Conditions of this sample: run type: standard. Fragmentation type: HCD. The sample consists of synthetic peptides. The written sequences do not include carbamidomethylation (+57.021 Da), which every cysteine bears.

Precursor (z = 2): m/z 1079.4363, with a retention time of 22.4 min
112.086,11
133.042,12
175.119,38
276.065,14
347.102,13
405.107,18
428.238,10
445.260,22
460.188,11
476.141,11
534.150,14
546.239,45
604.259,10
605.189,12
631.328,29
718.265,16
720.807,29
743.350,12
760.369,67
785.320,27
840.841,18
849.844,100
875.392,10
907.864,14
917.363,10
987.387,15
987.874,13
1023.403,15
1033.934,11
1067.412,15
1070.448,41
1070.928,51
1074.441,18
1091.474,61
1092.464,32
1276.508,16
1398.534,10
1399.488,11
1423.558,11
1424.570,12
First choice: IACDEEFSDSEDEGEGGRR
How sure: 0.99
Mods: only the fixed ones
Calculated monoisotopic mass: 2156.8553 Da
Precursor error: +1.3 ppm
Share of listed intensity explained: 85%
Observed mass: 2156.858 Da
Order not shown by the fragments: I1-A2, C3-D4, F7-D9, S10-E11, G14-E15, G16-R18
Annotation: {"175.119": "y1", "445.260": "y4", "631.328": "y6", "760.369": "y7", "875.392": "y8", "1091.474": "y10", "546.239": "y10^2+", "720.807": "y13^2+", "785.320": "y14^2+", "849.844": "y15^2+", "987.387": "y17^2+", "460.188": "b4", "718.265": "b6", "1067.412": "b9", "428.238": "y4-NH3", "743.350": "y7-NH3", "1074.441": "y10-NH3", "1276.508": "y12-NH3", "1423.558": "y13-NH3", "840.841": "y15-H2O^2+", "1070.448": "p-H2O^2+", "1070.928": "p-NH3^2+", "276.065": "internal-CD", "347.102": "internal-ACD", "405.107": "internal-CDE", "476.141": "internal-ACDE", "534.150": "internal-CDEE", "112.086": "Imm-R-NH3", "133.042": "Imm-C(cam)", "1424.570": "y13-NH3 isotope"}